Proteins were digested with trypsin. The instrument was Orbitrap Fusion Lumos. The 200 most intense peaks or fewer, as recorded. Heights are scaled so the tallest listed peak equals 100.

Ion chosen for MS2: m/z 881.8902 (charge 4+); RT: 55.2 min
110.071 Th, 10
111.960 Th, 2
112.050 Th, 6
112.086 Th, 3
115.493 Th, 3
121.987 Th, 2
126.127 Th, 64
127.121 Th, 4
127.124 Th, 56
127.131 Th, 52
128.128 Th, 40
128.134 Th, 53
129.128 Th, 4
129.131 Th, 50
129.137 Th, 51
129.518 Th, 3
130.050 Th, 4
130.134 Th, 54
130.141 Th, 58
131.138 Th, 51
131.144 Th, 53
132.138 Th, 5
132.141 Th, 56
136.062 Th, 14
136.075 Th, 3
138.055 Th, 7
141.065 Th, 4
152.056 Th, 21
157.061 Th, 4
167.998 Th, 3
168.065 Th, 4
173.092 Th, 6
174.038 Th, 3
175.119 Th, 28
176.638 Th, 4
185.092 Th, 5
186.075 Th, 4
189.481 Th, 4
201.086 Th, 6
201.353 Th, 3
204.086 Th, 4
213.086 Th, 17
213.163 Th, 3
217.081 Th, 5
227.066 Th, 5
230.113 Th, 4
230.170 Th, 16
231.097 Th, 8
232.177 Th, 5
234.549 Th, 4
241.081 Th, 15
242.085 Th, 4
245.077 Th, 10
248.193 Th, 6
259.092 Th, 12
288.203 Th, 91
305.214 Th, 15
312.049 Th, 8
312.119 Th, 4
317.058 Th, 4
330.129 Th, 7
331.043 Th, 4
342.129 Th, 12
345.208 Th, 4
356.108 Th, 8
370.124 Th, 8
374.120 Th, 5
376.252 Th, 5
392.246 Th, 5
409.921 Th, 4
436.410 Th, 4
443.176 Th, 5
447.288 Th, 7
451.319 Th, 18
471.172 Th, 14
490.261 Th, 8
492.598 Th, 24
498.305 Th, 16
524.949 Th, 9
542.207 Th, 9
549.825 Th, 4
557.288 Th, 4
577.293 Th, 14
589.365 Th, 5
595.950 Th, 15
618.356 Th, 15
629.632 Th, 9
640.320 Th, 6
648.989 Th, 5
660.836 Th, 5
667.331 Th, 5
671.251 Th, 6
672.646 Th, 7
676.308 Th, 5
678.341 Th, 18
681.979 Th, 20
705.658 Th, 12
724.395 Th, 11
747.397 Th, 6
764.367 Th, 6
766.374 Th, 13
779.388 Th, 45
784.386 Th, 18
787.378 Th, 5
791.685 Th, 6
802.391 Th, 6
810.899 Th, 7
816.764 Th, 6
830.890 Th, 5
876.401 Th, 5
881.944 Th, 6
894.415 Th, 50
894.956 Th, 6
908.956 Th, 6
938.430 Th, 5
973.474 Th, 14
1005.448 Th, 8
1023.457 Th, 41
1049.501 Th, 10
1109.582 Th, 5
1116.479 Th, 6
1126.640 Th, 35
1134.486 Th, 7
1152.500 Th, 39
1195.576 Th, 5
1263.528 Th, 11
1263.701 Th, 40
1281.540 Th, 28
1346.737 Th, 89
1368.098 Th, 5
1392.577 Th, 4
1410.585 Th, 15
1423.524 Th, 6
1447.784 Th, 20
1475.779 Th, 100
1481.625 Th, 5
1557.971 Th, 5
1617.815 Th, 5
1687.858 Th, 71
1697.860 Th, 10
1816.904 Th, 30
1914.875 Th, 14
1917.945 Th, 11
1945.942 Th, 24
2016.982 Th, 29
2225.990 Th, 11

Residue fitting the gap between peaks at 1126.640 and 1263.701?
The observed gap, 137.061, agrees with the residue mass of histidine (H), 137.059.

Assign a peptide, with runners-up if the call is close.
[+304.2071]-K[+304.2071]EEMHT[+79.9663]EPDEEAEEEEDTTSSDIR [0.99]

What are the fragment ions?
110.07 is imm(H), 112.09 is imm(R-17), 126.13 is reporter, 127.12 is reporter, 127.12 is reporter, 127.13 is reporter, 128.13 is reporter, 128.13 is reporter, 129.13 is reporter, 129.13 is reporter, 129.14 is reporter, 130.13 is reporter, 130.14 is reporter, 131.14 is reporter, 131.14 is reporter, 132.14 is reporter, 132.14 is reporter, 173.09 is EA-28 internal, 175.12 is y1, 185.09 is PD-28 internal, 201.09 is EA internal, 213.09 is PD internal, 217.08 is DT internal, 227.07 is DE-18 internal, 231.10 is EE-28 internal, 241.08 is EE-18 internal, 242.09 is EE-18 internal isotope, 245.08 is DE internal, 259.09 is EE internal, 288.20 is y2, 305.21 is intact tag, 312.12 is EEA-18 internal, 330.13 is EEA internal, 342.13 is EPD internal, 356.11 is DEE-18 internal, 374.12 is DEE internal, 471.17 is EPDE internal, 490.26 is y4, 498.31 is b3^2, 542.21 is PDEEA internal, 577.29 is y5, 595.95 is b9^3, 671.25 is PDEEAE internal, 678.34 is y6, 681.98 is b11^3, 705.66 is b12^3, 779.39 is y7, 787.38 is b7^2, 791.69 is b14^3, 876.40 is y8-18, 894.42 is y8, 908.96 is b10-98^2, 973.47 is b11-98^2, 1005.45 is y9-18, 1023.46 is y9, 1126.64 is b4, 1134.49 is y10-18, 1152.50 is y10, 1263.53 is y11-18, 1263.70 is b5, 1281.54 is y11, 1346.74 is b6-98, 1392.58 is y12-18, 1410.59 is y12, 1475.78 is b7-98, 1481.63 is y13, 1687.86 is b9-98, 1816.90 is b10-98, 1914.88 is b10, 1945.94 is b11-98, 2016.98 is b12-98, 2225.99 is b13-18

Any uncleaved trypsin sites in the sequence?
Missed cleavage count: 1; located after K1.

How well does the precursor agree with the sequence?
m/z calculated: 881.8902. Resulting error: 0.0 ppm.